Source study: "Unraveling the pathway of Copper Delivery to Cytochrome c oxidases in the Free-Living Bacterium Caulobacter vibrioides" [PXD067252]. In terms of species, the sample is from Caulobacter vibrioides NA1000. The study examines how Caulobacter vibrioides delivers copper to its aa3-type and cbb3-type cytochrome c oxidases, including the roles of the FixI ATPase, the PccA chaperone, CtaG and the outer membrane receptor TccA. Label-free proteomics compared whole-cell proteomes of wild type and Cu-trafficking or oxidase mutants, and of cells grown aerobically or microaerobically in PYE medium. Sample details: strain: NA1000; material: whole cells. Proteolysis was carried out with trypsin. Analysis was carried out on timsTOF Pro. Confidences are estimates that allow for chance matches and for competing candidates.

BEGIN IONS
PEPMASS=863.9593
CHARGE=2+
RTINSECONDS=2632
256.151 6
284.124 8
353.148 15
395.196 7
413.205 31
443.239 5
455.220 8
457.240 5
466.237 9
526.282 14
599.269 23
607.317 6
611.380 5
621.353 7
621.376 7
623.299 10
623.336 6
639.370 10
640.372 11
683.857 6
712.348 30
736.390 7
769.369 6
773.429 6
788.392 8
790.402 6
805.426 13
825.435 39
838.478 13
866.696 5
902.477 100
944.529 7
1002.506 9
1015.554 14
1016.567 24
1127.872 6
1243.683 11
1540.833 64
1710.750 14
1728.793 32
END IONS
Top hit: DAPSLDILPALQAM(ox)GAK (prob. 0.90)
Modifications: oxidation on M14; Elemental formula: C75H127N19O25S; Calculated mass: 1725.8971 Da; Intensity explained: 63%; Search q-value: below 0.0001; From protein: UDP-glucose 6-dehydrogenase (CCNA_02464, A0A0H3C951); Species: Caulobacter vibrioides; Order not shown by the fragments: D1-A2, S4-L5, A10-K17
Marked peaks: b(3) at 284.124; b(4)-H2O at 353.148; PSLD internal at 413.205; b(5)-H2O at 466.237; b(6) at 599.269; PSLDIL internal at 639.370; b(7) at 712.348; y(8)-NH3 at 788.392; y(8) at 805.426; b(8) at 825.435; y(9)-CH4SO at 838.478; y(9) at 902.477; y(10) at 1015.554; y(12) at 1243.683; y(15) at 1540.833